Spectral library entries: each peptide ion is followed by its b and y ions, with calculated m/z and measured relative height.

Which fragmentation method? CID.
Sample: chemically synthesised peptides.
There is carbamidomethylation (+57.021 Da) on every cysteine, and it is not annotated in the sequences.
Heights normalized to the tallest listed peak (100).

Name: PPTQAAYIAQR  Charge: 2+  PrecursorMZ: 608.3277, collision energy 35
175.119=3 = y1
195.113=6 = b2
296.160=9 = b3
303.178=6 = y2
374.215=31 = y3
396.722=4 = y7^2
424.219=22 = b4
460.751=5 = y8^2
487.299=29 = y4
495.256=21 = b5
511.275=6 = y9^2
559.801=90 = y10^2
566.293=13 = b6
650.362=64 = y5
721.399=87 = y6
729.357=17 = b7
792.436=100 = y7
842.441=23 = b8
913.478=12 = b9
920.495=49 = y8
1021.543=52 = y9
1041.536=10 = b10
1118.595=40 = y10

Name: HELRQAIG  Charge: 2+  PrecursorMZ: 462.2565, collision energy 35
267.109=14 = b2
332.680=5 = b5^2
368.198=46 = b6^2
380.193=4 = b3
388.219=4 = y4
424.741=100 = b7^2
536.294=4 = b4
544.320=7 = y5
657.404=32 = y6
735.390=7 = b6
786.447=20 = y7

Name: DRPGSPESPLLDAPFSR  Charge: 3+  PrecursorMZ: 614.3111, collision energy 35
253.640=7 = y4^2
262.151=2 = y2
272.135=6 = b2
289.158=1 = y5^2
369.188=2 = b3
370.172=2 = b7^2
403.214=6 = y7^2
409.219=4 = y3
413.688=12 = b8^2
426.210=2 = b4
459.756=2 = y8^2
462.215=10 = b9^2
506.272=76 = y4
508.282=54 = y9^2
513.242=15 = b5
518.757=37 = b10^2
551.798=25 = y10^2
575.299=93 = b11^2
577.309=38 = y5
632.812=34 = b12^2
664.846=15 = y12^2
668.331=100 = b13^2
692.336=88 = y6
708.362=4 = y13^2
716.857=5 = b14^2
736.873=3 = y14^2
739.337=14 = b7
785.399=15 = y15^2
790.391=6 = b15^2
805.420=30 = y7
826.369=35 = b8
833.907=8 = b16^2
863.450=2 = y16^2
918.504=6 = y8
1015.557=7 = y9
1036.506=8 = b10
1335.654=3 = b13